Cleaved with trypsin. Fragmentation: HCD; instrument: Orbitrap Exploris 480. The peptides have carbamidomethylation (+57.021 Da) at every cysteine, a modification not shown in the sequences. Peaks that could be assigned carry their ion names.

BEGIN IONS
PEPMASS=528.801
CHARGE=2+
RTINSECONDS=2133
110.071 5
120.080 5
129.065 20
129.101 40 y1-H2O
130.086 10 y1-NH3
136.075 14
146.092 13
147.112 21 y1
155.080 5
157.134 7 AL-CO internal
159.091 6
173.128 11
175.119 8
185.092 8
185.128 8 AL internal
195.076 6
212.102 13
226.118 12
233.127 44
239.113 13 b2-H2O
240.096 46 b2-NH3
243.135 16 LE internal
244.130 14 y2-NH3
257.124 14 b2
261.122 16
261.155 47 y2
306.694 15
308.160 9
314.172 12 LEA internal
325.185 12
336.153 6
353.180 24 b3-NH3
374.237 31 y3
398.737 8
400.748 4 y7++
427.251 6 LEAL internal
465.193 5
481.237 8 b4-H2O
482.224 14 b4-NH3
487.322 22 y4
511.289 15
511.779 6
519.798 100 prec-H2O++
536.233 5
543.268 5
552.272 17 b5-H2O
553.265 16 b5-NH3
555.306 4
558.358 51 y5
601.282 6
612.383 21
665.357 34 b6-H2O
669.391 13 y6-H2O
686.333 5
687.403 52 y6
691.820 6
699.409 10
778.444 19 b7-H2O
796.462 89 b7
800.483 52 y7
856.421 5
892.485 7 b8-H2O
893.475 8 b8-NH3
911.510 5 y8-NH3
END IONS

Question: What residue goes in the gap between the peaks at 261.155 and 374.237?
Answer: The gap amounts to 113.082; the matching residue is leucine or isoleucine (L/I) at residue mass 113.084.

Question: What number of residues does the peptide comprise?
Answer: Number of residues: 9.

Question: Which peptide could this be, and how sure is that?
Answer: QQLEALLNK
Certainty: fairly high, 90%
Not ruled out: -

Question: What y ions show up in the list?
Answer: y1, y2, y3, y4, y5, y6 and y7.

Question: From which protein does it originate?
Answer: N-alpha-acetyltransferase 38, NatC auxiliary subunit (NAA38, Q9BRA0), residues 43 to 51.

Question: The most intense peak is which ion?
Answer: Peak m/z 519.798 -> prec-H2O++: the whole peptide after loss of water.

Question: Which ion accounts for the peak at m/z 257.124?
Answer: m/z 257.124 is labelled b2, which refers to the first 2 residues (QQ), charge 1+.